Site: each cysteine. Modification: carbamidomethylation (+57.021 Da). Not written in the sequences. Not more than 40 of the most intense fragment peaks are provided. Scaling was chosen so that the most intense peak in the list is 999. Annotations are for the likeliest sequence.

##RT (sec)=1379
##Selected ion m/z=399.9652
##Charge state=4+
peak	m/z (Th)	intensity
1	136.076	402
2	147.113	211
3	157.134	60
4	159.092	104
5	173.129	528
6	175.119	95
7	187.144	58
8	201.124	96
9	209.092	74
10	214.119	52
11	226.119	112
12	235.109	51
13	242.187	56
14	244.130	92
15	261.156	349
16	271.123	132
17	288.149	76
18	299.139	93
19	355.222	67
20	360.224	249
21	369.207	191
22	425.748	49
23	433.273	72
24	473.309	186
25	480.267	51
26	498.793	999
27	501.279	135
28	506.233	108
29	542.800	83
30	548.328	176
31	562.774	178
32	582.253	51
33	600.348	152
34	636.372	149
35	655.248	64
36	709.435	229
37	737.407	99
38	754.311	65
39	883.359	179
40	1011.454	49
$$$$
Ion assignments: 147.113 = y1 +K | 261.156 = y2 +N | 360.224 = y3 +V | 473.309 = y4 +L | 242.187 = b2 +IK | 562.774 = b9++ | 244.130 = y2-NH3 | 159.092 = W immonium
Match: IKEVSHEWDLVNK, fairly high
Matched intensity: 23%
Bond coverage: 5 of 12

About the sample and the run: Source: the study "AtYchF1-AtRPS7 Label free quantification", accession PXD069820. The specimen is from Arabidopsis thaliana. Label-free proteomics of Arabidopsis seedlings overexpressing AtYchF1 or AtRPS7 in their respective knockdown mutant backgrounds. Lines expressing interaction-deficient mutant forms are included to assess the functional significance of the YchF1–RPS7 interaction, with Columbia wild type as a control. Sample conditions: material: whole seedlings; time: 11 days old. Protease for the digest: trypsin. Spectra were acquired by HCD fragmentation; the instrument was Orbitrap Fusion Lumos.